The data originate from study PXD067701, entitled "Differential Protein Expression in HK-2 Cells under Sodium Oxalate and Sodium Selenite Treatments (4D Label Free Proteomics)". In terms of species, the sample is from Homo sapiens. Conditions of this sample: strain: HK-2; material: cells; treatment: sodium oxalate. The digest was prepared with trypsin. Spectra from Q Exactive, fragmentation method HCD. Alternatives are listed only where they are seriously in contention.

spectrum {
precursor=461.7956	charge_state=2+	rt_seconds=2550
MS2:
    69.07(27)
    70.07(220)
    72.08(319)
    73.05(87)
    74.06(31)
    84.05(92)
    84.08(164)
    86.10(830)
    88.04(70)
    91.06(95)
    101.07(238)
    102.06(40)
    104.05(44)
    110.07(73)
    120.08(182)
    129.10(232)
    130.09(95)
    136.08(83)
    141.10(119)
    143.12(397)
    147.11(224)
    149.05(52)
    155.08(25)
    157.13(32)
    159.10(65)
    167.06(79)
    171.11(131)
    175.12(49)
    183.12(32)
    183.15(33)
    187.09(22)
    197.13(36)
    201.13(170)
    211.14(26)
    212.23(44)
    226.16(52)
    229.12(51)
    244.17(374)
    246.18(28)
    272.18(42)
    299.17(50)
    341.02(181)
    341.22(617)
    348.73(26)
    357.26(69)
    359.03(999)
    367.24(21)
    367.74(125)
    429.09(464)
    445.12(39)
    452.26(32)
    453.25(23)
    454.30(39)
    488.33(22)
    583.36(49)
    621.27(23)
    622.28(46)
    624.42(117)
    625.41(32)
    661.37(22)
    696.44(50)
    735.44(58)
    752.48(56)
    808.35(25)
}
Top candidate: GLQGLLPPK
Reliability: firm
Competing matches: none close
Calculated monoisotopic mass: 921.5648 Da
Mass error: +12.9 ppm
Explained intensity: 49%
Cleavages seen: 6 of 8
Protein match: NAD-dependent malic enzyme, mitochondrial (ME2, P23368)
Position in protein: 49-57
Neutral mass: 921.577 Da
Specificity: one end was not made by the enzyme
Peak identities:
86.10 Imm-L/I
341.22 y(3)
143.12 a(2)
244.17 y(2)
101.07 Imm-Q
129.10 y(1)-H2O
147.11 y(1)
70.07 Imm-P
84.08 Imm-K-NH3
171.11 b(2)
624.42 y(6)
130.09 y(1)-NH3
84.05 Imm-Q-NH3
735.44 y(7)-NH3
752.48 y(7)
226.16 y(2)-H2O
299.17 b(3)
454.30 y(4)
452.26 b(5)-NH3